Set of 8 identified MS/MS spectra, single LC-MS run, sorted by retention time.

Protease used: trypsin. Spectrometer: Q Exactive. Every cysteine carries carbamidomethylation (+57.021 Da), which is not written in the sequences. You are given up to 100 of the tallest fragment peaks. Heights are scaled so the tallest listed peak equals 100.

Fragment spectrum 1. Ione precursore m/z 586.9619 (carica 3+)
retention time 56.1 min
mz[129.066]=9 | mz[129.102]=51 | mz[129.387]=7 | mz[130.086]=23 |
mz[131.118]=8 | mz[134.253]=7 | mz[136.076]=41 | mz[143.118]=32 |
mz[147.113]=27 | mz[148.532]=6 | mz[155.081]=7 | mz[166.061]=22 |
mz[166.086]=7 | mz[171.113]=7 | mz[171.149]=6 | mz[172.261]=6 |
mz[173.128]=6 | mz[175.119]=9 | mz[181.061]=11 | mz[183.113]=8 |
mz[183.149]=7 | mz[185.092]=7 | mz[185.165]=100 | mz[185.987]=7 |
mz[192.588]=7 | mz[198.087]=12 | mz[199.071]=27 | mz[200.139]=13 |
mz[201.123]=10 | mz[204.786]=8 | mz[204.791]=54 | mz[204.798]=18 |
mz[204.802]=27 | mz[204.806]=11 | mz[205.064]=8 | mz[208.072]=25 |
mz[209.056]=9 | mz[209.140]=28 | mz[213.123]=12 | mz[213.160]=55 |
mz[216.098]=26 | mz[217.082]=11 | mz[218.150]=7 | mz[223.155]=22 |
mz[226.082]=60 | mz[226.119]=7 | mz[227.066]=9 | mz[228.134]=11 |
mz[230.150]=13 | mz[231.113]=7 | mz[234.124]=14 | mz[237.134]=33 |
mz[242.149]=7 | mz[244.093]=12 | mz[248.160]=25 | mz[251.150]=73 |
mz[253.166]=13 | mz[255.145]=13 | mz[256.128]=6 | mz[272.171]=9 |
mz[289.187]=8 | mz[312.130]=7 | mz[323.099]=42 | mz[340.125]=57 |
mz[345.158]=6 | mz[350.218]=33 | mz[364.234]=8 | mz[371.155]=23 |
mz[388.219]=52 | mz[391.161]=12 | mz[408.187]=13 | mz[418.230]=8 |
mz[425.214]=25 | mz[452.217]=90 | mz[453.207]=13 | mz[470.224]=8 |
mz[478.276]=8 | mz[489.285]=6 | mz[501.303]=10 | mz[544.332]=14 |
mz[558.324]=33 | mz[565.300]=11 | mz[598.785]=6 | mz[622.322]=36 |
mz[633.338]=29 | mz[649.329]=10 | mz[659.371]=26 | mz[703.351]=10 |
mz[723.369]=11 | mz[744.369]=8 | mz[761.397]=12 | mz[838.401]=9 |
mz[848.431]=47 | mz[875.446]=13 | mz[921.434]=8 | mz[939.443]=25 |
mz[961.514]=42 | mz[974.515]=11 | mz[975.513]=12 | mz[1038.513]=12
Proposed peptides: {"ENNILHVTDTGIGM(ox)TK": "99%"}
Identified fragments:
y4: 452.217
b2-H2O: 226.082
b3-H2O: 340.125
y4-CH4SO: 388.219
y1-H2O: 129.102
y6: 622.322
y6-CH4SO: 558.324
internal LHV: 350.218
y1: 147.113
y7-CH4SO: 659.371
a2: 216.098
y2: 248.160
y9: 939.443
y1-NH3: 130.086
b4-H2O: 453.207
y2-H2O: 230.150
y9-CH4SO: 875.446
b2: 244.093
y10: 1038.513
y10-CH4SO M+1: 975.513
y5: 565.300
y10-CH4SO: 974.515
internal GIG: 228.134
y7: 723.369
b6-H2O: 703.351
y5-CH4SO: 501.303
y8: 838.401
b2-NH3: 227.066
y9++: 470.224
internal NILH: 478.276
internal ILH: 364.234
y9-H2O: 921.434
Likely co-fragmented peptide: LVLSQACLAAK (2+), giving b2 213.160, y2 218.150, y3 289.187, y6 633.338, y7 761.397, y8 848.431, y9 961.514

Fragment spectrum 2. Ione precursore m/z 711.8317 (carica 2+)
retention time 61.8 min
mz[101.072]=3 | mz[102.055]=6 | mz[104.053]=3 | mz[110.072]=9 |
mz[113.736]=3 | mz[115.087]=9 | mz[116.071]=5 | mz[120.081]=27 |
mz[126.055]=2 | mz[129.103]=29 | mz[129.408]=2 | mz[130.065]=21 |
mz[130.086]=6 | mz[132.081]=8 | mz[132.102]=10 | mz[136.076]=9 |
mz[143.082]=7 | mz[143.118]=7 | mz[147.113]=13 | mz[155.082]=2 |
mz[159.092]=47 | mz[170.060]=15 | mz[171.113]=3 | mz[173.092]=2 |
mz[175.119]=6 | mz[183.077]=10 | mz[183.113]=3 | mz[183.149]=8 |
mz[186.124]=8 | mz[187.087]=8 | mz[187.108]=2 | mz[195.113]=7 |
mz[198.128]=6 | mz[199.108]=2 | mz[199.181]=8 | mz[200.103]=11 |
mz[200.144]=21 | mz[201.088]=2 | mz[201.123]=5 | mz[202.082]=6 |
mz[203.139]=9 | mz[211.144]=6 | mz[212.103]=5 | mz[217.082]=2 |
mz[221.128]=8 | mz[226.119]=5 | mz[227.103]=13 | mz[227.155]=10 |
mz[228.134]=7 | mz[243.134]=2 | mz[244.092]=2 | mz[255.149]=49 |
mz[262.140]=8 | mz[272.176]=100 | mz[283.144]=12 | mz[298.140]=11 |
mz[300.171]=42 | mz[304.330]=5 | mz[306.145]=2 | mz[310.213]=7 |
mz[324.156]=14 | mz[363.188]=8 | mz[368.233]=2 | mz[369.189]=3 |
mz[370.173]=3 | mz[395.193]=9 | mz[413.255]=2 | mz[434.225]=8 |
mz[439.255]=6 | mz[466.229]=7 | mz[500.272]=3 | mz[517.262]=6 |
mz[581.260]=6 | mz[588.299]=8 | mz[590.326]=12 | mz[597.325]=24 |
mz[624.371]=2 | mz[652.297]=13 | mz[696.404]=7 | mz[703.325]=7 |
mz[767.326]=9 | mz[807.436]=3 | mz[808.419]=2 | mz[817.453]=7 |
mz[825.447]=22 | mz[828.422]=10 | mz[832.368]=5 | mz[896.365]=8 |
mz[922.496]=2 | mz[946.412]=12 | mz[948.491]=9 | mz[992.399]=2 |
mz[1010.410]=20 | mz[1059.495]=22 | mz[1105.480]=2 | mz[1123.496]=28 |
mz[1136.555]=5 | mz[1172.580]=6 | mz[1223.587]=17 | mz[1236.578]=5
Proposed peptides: {"WLLNEDAM(ox)ATDK": "99%"}
Identified fragments:
a2: 272.176
imm. W: 159.092
b2: 300.171
y1-H2O: 129.103
y10: 1123.496
y10-CH4SO: 1059.495
y9: 1010.410
y1: 147.113
y6: 652.297
y9-CH4SO: 946.412
y7: 767.326
y2: 262.140
y3: 363.188
y6-CH4SO: 588.299
y4: 434.225
y8: 896.365
parent-NH3++: 703.325
y1-NH3: 130.086
y5-CH4SO: 517.262
y5: 581.260
imm. E: 102.055
y11-CH4SO: 1172.580
y8-CH4SO: 832.368
y11: 1236.578
imm. M: 104.053
y10-H2O: 1105.480
y9-H2O: 992.399
b3: 413.255

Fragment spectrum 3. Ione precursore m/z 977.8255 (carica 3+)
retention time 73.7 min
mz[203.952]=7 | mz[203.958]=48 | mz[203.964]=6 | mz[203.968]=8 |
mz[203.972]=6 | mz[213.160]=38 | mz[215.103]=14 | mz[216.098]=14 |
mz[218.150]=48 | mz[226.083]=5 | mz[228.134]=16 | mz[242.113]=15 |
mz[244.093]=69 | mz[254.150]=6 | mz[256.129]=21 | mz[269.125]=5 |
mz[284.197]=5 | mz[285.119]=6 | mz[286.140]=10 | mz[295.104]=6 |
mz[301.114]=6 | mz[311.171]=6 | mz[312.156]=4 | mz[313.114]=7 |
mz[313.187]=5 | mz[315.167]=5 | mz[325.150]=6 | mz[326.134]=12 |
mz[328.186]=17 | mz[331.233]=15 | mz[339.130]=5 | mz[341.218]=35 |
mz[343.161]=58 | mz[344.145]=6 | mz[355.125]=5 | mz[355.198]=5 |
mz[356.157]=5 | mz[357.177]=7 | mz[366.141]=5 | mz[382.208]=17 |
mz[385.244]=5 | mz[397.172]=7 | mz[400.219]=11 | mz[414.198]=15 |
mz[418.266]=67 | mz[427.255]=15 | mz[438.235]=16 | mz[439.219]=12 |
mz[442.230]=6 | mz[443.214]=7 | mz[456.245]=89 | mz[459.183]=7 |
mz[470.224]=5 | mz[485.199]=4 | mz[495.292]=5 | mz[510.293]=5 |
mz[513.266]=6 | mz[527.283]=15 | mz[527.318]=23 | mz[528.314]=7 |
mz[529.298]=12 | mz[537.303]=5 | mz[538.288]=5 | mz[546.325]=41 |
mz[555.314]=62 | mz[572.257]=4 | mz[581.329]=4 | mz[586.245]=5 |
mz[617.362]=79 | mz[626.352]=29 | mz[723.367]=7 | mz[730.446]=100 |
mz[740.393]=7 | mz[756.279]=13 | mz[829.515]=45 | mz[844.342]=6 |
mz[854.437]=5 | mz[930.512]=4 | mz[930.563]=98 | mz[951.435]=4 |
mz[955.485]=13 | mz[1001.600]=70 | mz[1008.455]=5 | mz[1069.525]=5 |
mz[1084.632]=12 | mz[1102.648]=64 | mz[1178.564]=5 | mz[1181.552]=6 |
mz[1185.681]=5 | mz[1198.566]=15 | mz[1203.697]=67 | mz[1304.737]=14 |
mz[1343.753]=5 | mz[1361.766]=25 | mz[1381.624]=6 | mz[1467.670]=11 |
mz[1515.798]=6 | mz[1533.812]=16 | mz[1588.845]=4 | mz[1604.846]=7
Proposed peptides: {"LVQDVANNTNEEAGDGTTTATVLAQSIAK": "99%"}
Identified fragments:
y7: 730.446
y9: 930.563
b4: 456.245
y6: 617.362
y10: 1001.600
internal QD: 244.093
y12: 1203.697
y4: 418.266
y11: 1102.648
b5: 555.314
internal VQD: 343.161
y2: 218.150
y8: 829.515
y5: 546.325
b2: 213.160
b3: 341.218
b6: 626.352
y14: 1361.766
a5: 527.318
internal VQ: 228.134
y16: 1533.812
b4-H2O: 438.235
y3: 331.233
b11: 1198.566
internal QDVA: 414.198
internal DV: 215.103
y13: 1304.737
internal NT: 216.098
b9: 955.485
y11-H2O: 1084.632
b4-NH3: 439.219
y5-NH3: 529.298
internal LAQS: 400.219
internal DVA: 286.140
b7: 740.393
internal NTNE: 459.183
b7-NH3: 723.367
y5-H2O: 528.314
y17: 1604.846
internal AGDG: 301.114
y16-H2O: 1515.798
b11-NH3: 1181.552
internal VQDV: 442.230
b13-NH3: 1381.624
b5-H2O: 537.303
internal LAQ: 313.187
internal ATVL: 385.244
y12-H2O: 1185.681
y14-H2O: 1343.753
b8: 854.437
internal VLA: 284.197
b10: 1069.525
b5-NH3: 538.288

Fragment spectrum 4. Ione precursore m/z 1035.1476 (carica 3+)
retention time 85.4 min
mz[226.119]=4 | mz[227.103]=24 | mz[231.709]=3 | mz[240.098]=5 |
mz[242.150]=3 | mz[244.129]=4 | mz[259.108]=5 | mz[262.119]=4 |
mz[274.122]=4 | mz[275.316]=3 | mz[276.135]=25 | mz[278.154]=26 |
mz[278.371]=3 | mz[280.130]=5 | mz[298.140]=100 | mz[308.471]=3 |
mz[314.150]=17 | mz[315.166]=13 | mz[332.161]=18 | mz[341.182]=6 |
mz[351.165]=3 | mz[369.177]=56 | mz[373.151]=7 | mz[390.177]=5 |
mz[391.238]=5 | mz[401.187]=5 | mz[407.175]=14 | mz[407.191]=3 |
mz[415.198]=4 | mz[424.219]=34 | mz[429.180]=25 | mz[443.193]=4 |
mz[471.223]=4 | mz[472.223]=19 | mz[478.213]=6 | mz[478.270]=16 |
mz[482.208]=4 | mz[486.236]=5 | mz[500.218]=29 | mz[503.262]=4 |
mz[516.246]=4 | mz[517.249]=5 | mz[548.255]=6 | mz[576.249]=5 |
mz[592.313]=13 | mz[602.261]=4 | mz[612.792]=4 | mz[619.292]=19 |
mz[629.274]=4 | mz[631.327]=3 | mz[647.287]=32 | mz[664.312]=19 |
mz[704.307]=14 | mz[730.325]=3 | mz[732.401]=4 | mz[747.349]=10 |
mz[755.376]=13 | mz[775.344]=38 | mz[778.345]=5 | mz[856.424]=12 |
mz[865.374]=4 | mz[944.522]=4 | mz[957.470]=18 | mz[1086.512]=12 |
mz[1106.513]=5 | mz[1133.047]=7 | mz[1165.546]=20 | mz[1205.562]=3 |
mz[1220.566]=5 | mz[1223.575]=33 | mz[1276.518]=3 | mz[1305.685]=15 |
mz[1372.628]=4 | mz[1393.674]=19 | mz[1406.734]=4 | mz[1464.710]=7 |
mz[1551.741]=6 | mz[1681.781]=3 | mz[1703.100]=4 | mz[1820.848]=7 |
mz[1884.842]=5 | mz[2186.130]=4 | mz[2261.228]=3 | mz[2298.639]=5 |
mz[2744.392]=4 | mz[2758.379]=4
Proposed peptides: {"APEAMFQPSFLGM(ox)ESAGIHETTYNSIMK": "99%"}
Identified fragments:
b3: 298.140
b4: 369.177
b7: 775.344
y10: 1223.575
b6: 647.287
b5: 500.218
y2: 278.154
internal PEAM: 429.180
internal FQ: 276.135
internal PE: 227.103
a6: 619.292
y12: 1393.674
a5: 472.223
internal PSF: 332.161
y8: 957.470
internal PSF-H2O: 314.150
y4: 478.270
internal MFQ: 407.175
internal PEAMFQ: 704.307
y5: 592.313
y6: 755.376
internal NSI: 315.166
y7: 856.424
y9: 1086.512
a7: 747.349
y17-CH4SO: 1820.848
y13: 1464.710
internal AMFQ: 478.213
y14: 1551.741
a4: 341.182
internal PEAMF: 576.249
y22-NH3++: 1220.566
b3-H2O: 280.130
y17: 1884.842
y3: 391.238
b6-H2O: 629.274
b5-H2O: 482.208
internal QP: 226.119
y10-H2O: 1205.562
b4-H2O: 351.165
internal AGI: 242.150

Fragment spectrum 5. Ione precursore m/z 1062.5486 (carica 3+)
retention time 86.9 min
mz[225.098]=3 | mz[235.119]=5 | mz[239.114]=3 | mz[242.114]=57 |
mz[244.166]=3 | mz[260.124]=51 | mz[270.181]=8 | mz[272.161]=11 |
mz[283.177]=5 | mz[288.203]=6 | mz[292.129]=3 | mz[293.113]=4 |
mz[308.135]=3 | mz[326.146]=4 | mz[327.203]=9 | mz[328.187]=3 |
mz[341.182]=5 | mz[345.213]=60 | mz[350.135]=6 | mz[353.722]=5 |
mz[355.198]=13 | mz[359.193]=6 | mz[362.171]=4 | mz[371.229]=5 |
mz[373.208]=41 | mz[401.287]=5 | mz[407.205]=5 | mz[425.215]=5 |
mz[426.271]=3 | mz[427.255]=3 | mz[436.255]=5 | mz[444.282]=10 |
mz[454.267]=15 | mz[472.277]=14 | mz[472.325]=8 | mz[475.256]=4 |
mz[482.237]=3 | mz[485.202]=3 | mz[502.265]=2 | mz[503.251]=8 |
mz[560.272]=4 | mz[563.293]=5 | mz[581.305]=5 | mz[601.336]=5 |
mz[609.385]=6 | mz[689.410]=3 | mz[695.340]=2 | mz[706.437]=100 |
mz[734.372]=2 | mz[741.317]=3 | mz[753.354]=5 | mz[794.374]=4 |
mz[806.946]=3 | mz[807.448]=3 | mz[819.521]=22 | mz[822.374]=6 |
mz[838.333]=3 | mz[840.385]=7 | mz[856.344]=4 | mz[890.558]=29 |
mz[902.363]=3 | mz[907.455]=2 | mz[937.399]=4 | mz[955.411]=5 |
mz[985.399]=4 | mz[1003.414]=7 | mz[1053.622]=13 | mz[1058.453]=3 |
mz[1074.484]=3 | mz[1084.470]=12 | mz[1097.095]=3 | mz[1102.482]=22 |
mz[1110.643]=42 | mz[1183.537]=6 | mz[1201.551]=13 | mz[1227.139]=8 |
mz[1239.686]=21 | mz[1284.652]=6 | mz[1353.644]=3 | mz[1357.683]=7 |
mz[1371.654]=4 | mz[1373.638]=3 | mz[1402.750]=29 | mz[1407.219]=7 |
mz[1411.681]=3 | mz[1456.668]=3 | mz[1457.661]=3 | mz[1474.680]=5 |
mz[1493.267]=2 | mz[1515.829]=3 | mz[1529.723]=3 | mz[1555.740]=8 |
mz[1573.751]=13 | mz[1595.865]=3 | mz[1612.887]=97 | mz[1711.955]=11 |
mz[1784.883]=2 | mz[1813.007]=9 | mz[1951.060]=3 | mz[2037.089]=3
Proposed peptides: {"TTGIVFDSGDGVSHTVPIYEGYALPHAILR": "99%"}
Identified fragments:
y6: 706.437
y14: 1612.887
a4: 345.213
b3-H2O: 242.114
b3: 260.124
y10: 1110.643
b4: 373.208
y8: 890.558
y12: 1402.750
y7: 819.521
y11: 1239.686
b5-H2O: 454.267
b5: 472.277
b4-H2O: 355.198
y9: 1053.622
b16: 1573.751
internal TGI: 272.161
y15: 1711.955
a5: 444.282
y16: 1813.007
b16-H2O: 1555.740
internal PIYE: 503.251
internal GIV: 270.181
y4: 472.325
y26++: 1407.219
y2: 288.203
internal FDS: 350.135
y5: 609.385
y3: 401.287
internal VSHT: 425.215
internal TGIV: 371.229
internal PH: 235.119
b15: 1474.680
b6-H2O: 601.336
y6++: 353.722
internal IVFD: 475.256
internal YE: 293.113
internal PIYEG: 560.272
internal VFD: 362.171
internal SHT: 326.146
b14: 1373.638
b15-H2O M+1: 1457.661
y18: 2037.089
y13: 1515.829
b15-H2O: 1456.668
y14++ M+1: 807.448
internal SHT-H2O: 308.135
y20++: 1097.095
internal SH: 225.098
y14++: 806.946
y6-NH3: 689.410
internal GYA: 292.129
internal HT: 239.114
y14-NH3: 1595.865
b7: 734.372

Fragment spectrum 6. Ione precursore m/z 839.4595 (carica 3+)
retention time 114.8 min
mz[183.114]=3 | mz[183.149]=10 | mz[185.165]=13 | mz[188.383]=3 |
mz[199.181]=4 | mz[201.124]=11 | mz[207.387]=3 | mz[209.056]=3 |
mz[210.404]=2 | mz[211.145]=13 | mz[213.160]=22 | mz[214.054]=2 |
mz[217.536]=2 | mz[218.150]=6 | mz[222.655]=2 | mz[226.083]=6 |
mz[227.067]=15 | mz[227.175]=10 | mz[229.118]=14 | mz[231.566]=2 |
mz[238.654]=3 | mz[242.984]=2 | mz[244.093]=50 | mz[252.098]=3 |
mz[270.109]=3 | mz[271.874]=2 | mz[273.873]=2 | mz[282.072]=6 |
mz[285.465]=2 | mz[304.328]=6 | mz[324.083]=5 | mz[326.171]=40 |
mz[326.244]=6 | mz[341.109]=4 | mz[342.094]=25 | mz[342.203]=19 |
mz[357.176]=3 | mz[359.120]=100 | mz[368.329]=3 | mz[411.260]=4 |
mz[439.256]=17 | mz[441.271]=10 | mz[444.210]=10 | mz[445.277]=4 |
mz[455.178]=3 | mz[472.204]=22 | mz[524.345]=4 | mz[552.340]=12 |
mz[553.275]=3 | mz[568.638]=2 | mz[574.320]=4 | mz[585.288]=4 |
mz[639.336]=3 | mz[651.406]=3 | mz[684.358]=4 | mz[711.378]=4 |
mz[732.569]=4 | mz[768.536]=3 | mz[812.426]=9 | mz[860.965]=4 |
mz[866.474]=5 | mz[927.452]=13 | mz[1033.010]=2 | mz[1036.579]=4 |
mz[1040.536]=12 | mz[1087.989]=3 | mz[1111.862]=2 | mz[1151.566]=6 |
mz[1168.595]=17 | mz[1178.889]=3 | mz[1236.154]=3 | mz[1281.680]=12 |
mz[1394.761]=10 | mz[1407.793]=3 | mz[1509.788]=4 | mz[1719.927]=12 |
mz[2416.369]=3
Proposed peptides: {"DQDILVLPLDLLQLDTHENLAK": "99%"}
Identified fragments:
b3: 359.120
b2: 244.093
internal PLD: 326.171
b3-NH3: 342.094
b4: 472.204
internal LV: 213.160
internal DIL: 342.203
internal LPLD: 439.256
y10: 1168.595
b2-NH3: 227.067
internal DI: 229.118
y8: 927.452
internal LP: 211.145
internal LV-CO: 185.165
internal PLDLL: 552.340
y15: 1719.927
y11: 1281.680
y9: 1040.536
y2-NH3: 201.124
a4: 444.210
internal DILV: 441.271
y12: 1394.761
internal LP-CO: 183.149
internal IL: 227.175
y7: 812.426
y10-NH3: 1151.566
internal ILV: 326.244
b2-H2O: 226.083
y2: 218.150
y4: 445.277
y5: 574.320
y6: 711.378
internal IL-CO: 199.181
b6: 684.358
y13: 1509.788
b3-H2O: 341.109
b5: 585.288
internal QDI: 357.176
b4-NH3: 455.178

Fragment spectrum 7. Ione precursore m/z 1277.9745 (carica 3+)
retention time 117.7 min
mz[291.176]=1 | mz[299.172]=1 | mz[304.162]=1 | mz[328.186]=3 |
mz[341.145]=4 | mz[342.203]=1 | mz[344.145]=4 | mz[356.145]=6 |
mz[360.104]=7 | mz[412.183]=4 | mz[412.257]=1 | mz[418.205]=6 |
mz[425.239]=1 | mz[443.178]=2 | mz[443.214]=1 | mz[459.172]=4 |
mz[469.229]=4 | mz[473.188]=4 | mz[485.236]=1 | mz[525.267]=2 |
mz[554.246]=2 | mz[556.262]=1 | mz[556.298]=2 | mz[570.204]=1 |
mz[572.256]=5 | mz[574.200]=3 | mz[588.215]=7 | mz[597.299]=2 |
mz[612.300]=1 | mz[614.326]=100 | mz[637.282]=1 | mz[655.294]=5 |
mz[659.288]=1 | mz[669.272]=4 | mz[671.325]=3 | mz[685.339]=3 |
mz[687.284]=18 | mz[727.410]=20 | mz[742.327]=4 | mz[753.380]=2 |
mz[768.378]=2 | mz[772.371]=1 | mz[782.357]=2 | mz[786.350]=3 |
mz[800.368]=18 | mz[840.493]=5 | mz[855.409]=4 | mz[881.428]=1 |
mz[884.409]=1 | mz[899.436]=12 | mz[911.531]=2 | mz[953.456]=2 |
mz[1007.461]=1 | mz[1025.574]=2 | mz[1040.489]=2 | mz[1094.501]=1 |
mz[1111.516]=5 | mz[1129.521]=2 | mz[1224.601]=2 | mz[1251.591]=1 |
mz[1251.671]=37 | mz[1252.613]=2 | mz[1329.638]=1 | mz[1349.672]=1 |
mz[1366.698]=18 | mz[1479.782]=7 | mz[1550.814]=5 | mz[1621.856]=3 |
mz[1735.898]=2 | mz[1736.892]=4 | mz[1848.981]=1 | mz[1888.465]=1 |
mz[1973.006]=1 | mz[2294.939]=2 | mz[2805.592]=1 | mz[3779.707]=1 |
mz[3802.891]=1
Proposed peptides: {"DIDEDVLVETLSPEEIADLNAAIDPENALLPVNER": "99%"}
Identified fragments:
y5: 614.326
y11: 1251.671
y6: 727.410
b7: 800.368
b6: 687.284
y12: 1366.698
b8: 899.436
y13: 1479.782
b5: 588.215
internal DED: 360.104
y3: 418.205
internal PEE: 356.145
y7: 840.493
y14: 1550.814
internal PEEIAD: 655.294
b10-H2O: 1111.516
internal DEDV: 459.172
internal PEEI: 469.229
b3: 344.145
b6-H2O: 669.272
internal PEN: 341.145
internal PENA: 412.183
b4: 473.188
internal DVL: 328.186
y15: 1621.856
internal SPEE: 443.178
b11-H2O: 1224.601
y9: 1025.574
y5-NH3: 597.299
y16: 1735.898
b10: 1129.521
y8: 911.531
internal PENAL: 525.267
b7-H2O: 782.357
a6: 659.288
y12-NH3: 1349.672
internal LNA: 299.172
internal EEIA: 443.214
a7: 772.371
b12: 1329.638
b8-H2O: 881.428
b5-H2O: 570.204
internal LVE: 342.203
internal NALL: 412.257
y2: 304.162
y17: 1848.981

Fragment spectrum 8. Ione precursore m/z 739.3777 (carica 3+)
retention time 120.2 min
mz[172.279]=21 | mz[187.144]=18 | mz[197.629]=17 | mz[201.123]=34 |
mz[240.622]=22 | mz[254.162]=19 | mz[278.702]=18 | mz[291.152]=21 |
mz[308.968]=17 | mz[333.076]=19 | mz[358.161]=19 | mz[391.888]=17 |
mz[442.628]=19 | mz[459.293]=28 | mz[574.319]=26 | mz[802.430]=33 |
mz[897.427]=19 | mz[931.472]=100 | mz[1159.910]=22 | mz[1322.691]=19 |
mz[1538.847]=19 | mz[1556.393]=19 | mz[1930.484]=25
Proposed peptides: {"LSVGLEDTEDLIEDLDQALK": "90%"}
Identified fragments:
y8: 931.472
b2: 201.123
y7: 802.430
y4: 459.293
y5: 574.319
internal LED: 358.161